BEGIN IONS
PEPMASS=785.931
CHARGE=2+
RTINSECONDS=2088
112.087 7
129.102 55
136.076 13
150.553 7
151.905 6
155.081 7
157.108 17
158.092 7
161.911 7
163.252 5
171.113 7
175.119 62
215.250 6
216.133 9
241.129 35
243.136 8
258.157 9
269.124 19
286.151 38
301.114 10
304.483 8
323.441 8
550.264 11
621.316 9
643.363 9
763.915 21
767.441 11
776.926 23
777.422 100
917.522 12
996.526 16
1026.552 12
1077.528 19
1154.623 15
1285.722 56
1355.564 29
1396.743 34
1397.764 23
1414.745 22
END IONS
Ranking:
1. REPGLTLSTAQLER (confident)
Modified residues: none
Chemical formula: C66H115N21O23
Order taken from the database: P3-T6, S8-A10, L12-E13
Interpreted peaks:
- imm. R-NH3, 112.087
- int(PG), 155.081
- y1-H2O, 157.108
- y1-NH3, 158.092
- int(GL), 171.113
- y1, 175.119
- int(LE), 243.136
- a2, 258.157
- b2-NH3, 269.124
- b2, 286.151
- y12++, 643.363
- b7, 767.441
- parent-H2O++, 776.926
- parent-NH3++, 777.422
- y8, 917.522
- b10, 1026.552
- b11, 1154.623
- y12, 1285.722
- b13, 1396.743
- y13, 1414.745

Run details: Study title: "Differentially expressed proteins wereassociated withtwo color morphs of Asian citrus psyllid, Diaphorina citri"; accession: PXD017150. The sample was obtained from Diaphorina citri. enzyme=trypsin. Analysis was carried out on Q Exactive.